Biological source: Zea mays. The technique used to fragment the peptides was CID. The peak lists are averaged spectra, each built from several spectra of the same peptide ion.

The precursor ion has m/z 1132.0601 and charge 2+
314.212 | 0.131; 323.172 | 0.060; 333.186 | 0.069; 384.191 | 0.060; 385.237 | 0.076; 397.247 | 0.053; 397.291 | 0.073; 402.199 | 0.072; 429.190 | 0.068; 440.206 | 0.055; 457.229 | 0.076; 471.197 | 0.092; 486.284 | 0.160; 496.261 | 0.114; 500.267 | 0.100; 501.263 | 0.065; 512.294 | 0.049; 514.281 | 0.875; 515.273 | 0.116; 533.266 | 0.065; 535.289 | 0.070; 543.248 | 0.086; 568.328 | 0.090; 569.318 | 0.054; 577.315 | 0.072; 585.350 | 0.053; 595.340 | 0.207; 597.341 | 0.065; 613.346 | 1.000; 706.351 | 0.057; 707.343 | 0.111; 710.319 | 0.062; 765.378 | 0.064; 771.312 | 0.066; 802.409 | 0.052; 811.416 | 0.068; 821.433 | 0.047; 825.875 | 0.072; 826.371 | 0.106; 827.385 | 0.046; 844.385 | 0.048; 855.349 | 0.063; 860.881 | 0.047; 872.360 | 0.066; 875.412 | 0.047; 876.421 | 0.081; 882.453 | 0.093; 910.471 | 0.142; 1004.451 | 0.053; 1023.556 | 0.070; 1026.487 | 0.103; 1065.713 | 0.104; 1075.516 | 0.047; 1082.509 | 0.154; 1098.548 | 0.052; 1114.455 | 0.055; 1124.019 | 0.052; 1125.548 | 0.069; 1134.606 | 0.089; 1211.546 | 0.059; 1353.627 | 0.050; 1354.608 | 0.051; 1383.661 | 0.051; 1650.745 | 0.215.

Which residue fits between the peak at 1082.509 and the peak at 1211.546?
Between the peaks lies a gap of 129.037, matching glutamate (E), for which the residue mass is 129.043.

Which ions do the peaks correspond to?
333.19,y_2
533.27,y_4
1082.51,y_9
1211.55,y_10
1353.63,y_12
1650.75,y_15
825.88,y_15²⁺
875.41,y_16²⁺
1075.52,y_20²⁺
314.21,b_3
385.24,b_4
514.28,b_5
613.35,b_6
910.47,b_9
1383.66,b_14
496.26,b_5-H2O
595.34,b_6-H2O
486.28,a_5
585.35,a_6
440.21,PAEAA internal
826.37,y_15²⁺+i
1354.61,y_12+i

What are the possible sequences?
LVTAEVPAEAAEDSTFVEAWK [99%]